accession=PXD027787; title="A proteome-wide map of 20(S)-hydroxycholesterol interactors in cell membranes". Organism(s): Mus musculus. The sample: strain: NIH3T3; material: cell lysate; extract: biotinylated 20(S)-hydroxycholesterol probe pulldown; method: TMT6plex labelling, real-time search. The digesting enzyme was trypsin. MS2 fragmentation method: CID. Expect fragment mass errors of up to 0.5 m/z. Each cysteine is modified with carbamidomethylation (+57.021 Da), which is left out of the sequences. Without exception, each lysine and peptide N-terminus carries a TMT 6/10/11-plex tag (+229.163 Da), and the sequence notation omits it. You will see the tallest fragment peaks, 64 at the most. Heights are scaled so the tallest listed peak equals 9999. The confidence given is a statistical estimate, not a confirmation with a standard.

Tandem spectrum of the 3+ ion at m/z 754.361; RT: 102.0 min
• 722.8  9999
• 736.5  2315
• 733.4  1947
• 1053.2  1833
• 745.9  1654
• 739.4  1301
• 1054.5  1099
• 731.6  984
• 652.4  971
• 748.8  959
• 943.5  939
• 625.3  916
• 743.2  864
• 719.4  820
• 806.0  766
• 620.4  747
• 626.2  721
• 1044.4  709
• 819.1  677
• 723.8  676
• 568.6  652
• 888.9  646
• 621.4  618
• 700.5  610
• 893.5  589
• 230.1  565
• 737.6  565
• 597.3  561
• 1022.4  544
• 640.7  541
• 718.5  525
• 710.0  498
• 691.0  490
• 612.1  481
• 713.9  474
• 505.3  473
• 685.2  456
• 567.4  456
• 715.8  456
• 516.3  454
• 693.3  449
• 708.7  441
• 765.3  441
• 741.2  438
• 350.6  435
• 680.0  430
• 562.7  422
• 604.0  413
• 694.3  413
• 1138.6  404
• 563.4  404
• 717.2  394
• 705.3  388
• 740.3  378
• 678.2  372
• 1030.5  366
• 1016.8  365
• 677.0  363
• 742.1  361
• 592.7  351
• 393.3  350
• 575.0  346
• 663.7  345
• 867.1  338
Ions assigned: 652.4 y5, 893.5 y7 +QL, 1022.4 y8 +E, 819.1 y13²⁺, 625.3 b3 +EEH, 722.8 b4 +P, 620.4 b8²⁺, 597.3 a3, 723.8 b4 M+1
What it could be:
1. EEHPTWDDEQLFQTTR, high
Molecular formula: C96[13C]4H146N25[15N]O34
Calculated monoisotopic mass: 2260.0599 Da
Matched intensity: 31%
Backbone bonds with an ion: 5 of 15
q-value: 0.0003
Protein: Prostaglandin G/H synthase 1 (Ptgs1, P22437)
Residues: 320-335
Protein's organism: Mus musculus
Stretches of unproven order: E1-H3, T5-D8, Q10-L11, F12-R16